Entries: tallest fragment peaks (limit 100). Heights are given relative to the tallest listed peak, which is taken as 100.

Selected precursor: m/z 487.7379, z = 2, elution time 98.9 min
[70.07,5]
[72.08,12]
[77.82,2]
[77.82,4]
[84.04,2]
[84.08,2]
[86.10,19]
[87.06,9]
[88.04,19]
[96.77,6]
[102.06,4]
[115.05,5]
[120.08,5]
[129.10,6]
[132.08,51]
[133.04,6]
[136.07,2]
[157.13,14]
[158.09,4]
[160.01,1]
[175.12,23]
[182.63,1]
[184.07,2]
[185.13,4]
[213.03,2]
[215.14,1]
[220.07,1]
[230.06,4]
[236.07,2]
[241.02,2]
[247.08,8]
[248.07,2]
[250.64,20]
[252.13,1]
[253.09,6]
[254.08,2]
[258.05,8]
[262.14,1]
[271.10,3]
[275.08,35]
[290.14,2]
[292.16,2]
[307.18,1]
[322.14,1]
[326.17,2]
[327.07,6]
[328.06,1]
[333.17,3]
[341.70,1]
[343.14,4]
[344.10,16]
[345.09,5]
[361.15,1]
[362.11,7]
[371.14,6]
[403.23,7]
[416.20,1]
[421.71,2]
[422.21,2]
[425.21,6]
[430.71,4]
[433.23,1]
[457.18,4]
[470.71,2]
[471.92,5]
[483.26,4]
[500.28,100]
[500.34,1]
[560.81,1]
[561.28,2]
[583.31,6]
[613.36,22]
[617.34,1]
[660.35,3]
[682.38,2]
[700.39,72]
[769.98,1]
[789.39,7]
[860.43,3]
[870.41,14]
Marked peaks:
mz,ion
500.28,y_4
700.39,y_6
275.08,b_2
175.12,y_1
613.36,y_5
250.64,y_4²⁺
88.04,Imm-D
86.10,Imm-L/I
344.10,b_3-H2O
87.06,a_1
258.05,b_2-NH3
247.08,a_2
403.23,y_3
362.11,b_3
133.04,Imm-C(cam)
70.07,Imm-P
345.09,b_3-NH3
158.09,y_1-NH3
230.06,int. C(cam)S-H2O
430.71,y_7²⁺
483.26,y_4-NH3
457.18,b_4-H2O
860.43,y_7
326.17,int. PLD
682.38,y_6-H2O
421.71,y_7-H2O²⁺
248.07,int. C(cam)S
290.14,y_2
422.21,y_7-NH3²⁺
307.18,y_5²⁺
220.07,int. C(cam)S-CO
Top hit: NC(cam)SLPLDR
Certainty: 0.99
Other possibilities: none
Elemental formula: C39H67N13O14S
Theoretical neutral mass: 973.4651 Da
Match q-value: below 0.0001
Precursor neutral mass: 973.461 Da
Order taken from the database: none

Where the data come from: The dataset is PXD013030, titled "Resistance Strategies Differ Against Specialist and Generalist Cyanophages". Experimental condition: organism: Synechococcus; treatment: cyanophage infection. For digestion, trypsin was used. Mass spectrometer: Q Exactive. Fragmentation method: HCD.